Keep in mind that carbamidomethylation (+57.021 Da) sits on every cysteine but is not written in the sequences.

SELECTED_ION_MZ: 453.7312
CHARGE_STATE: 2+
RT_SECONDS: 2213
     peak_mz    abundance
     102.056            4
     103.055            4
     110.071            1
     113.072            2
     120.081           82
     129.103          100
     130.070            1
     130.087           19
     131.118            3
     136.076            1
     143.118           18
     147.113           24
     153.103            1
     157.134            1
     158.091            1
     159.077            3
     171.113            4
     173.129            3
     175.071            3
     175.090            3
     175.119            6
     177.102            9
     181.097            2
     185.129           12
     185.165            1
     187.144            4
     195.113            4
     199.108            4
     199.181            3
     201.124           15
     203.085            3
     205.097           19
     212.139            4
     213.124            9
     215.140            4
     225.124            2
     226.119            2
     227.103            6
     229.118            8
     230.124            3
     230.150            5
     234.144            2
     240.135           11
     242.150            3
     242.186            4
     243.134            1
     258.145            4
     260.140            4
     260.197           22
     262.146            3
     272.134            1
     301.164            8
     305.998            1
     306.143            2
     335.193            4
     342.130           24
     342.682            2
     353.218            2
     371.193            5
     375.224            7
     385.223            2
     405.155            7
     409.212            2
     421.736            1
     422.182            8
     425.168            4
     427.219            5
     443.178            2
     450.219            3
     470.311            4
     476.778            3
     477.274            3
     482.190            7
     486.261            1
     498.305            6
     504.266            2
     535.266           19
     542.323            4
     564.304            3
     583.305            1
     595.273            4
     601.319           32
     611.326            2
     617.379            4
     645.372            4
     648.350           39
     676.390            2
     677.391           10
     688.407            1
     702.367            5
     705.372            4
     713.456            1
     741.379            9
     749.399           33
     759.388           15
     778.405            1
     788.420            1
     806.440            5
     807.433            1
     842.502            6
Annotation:
ion	m/z
y1	147.113
y2	260.197
y3	375.224
y4	504.266
y5	601.319
y5²⁺	301.164
y6	702.367
y7	759.388
b2	205.097
b3	306.143
y1-H2O	129.103
y1-NH3	130.087
y2-H2O	242.186
y4-H2O	486.261
y5-H2O	583.305
y6-H2O²⁺	342.682
y7-H2O	741.379
y7-H2O²⁺	371.193
a2	177.102
PED internal	342.130
TPED internal	443.178
imm(E)	102.056
imm(F)	120.081
Best candidate: FGTPEDLK (near certain)
PTMs: none
Chemical formula: C41H63N9O14
Calculated mass: 905.4494 Da
Precursor error: -1.8 ppm
Matched intensity: 51%
Bonds covered: 7 of 7
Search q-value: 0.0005
From protein: 1,4-alpha-glucan branching enzyme (glgB, Q182L3)
Residues: 236-243
Neutral mass: 905.448 Da

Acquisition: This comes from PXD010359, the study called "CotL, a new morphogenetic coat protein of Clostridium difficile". The sample was prepared from Clostridioides difficile 630. Recorded for this sample: strain: 630; material: spores; extract: total spore proteins, urea 8 M. The proteins were cleaved with trypsin. The instrument in this experiment was Q Exactive HF; ions were fragmented by HCD.